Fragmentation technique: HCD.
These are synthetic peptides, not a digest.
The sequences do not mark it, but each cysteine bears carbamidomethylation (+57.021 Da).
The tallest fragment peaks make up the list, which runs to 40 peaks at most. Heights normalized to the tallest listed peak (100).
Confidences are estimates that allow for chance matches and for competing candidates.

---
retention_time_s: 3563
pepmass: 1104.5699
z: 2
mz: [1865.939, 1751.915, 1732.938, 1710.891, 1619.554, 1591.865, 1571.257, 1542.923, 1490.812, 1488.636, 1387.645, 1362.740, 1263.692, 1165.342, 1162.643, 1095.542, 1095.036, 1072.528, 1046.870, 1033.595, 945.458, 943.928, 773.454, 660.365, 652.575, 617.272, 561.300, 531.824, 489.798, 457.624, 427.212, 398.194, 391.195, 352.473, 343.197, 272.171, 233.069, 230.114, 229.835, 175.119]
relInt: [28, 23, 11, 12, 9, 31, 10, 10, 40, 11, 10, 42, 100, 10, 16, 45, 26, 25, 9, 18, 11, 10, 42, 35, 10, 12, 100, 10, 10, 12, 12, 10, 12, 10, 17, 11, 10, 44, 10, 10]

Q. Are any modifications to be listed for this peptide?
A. None.

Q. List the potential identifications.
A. TQINCTQVTEFILVGLTDR
Confidence in the match: 99%

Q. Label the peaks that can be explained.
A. y1 (175.119), b2 (230.114), b3 (343.197), y3 (391.195), y5 (561.300), b5 (617.272), y6 (660.365), y7 (773.454), b8 (945.458), y9 (1033.595), y10 (1162.643), y11 (1263.692), y12 (1362.740), y13 (1490.812), y14 (1591.865), y15 (1751.915), y16 (1865.939)